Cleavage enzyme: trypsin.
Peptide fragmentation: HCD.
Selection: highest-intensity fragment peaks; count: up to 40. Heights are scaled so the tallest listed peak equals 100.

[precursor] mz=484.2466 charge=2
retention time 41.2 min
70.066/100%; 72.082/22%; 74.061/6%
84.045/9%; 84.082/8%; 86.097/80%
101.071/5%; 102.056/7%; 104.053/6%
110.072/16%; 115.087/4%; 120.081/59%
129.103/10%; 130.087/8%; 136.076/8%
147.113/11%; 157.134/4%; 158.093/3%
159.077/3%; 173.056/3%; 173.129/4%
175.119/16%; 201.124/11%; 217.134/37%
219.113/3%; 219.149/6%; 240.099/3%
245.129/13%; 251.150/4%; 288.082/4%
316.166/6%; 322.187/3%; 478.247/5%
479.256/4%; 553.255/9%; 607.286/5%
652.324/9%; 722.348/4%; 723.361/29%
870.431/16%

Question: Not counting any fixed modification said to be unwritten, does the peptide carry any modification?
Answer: Yes, the following: carbamidomethylation on C5.

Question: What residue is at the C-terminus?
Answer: Arginine (R).

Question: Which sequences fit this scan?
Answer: PFAVC[Carbamidomethyl]FAR
ID confidence: 99%
Also possible: -

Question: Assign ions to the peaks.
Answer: 70.066 P immonium; 72.082 V immonium; 120.081 F immonium; 158.093 y1-NH3; 175.119 y1; 217.134 a2; 219.113 FA internal; 245.129 b2; 316.166 b3; 553.255 y4; 652.324 y5; 723.361 y6; 870.431 y7

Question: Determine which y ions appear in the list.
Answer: y1, y4, y5, y6 and y7.

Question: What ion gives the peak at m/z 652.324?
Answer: That's y5 at m/z 652.324, in other words the last 5 residues (VCFAR), charge 1+.

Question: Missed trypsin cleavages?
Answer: Missed sites: 0.